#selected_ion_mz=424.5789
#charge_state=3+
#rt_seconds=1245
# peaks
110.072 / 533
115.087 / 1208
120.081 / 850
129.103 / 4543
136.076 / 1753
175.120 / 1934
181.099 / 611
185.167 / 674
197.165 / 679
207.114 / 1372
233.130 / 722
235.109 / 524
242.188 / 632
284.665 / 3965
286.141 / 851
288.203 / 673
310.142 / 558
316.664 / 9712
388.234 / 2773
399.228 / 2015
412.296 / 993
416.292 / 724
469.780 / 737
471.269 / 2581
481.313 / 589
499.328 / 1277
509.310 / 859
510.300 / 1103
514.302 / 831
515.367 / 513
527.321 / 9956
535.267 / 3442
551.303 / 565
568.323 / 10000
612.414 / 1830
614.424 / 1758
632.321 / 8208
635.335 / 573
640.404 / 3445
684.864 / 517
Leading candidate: KLGLDIPM[Oxidation]NVR [confident, 99%]
Mods: oxidation on M8 | Theoretical neutral mass: 1270.7067 Da | Precursor mass error: +6.4 ppm | Bonds covered: 7 of 10 | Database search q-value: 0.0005 | Source protein: DNA-directed RNA polymerase subunit beta (rpoB, A0A8S0VVU2) | Observed mass: 1270.715 Da
Marked peaks:
175.120 y_1
388.234 y_3
535.267 y_4
632.321 y_5
316.664 y_5 2+
242.188 b_2
412.296 b_4
527.321 b_5
640.404 b_6
471.269 y_4-CH4SO
568.323 y_5-CH4SO
284.665 y_5-CH4SO 2+
509.310 b_5-H2O
510.300 b_5-NH3
499.328 a_5
612.414 a_6
286.141 GLD internal
399.228 LGLD internal

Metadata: This sample is of Acididesulfobacillus acetoxydans origin. Experimental condition: strain: DSM 29876; material: cells; medium: anoxic basal medium with glycerol and yeast extract; time: mid-exponential phase; treatment: sulfate as electron acceptor (20 mM sulfate). Proteolysis was carried out with trypsin. Spectra from Orbitrap Exploris 480, fragmentation method HCD.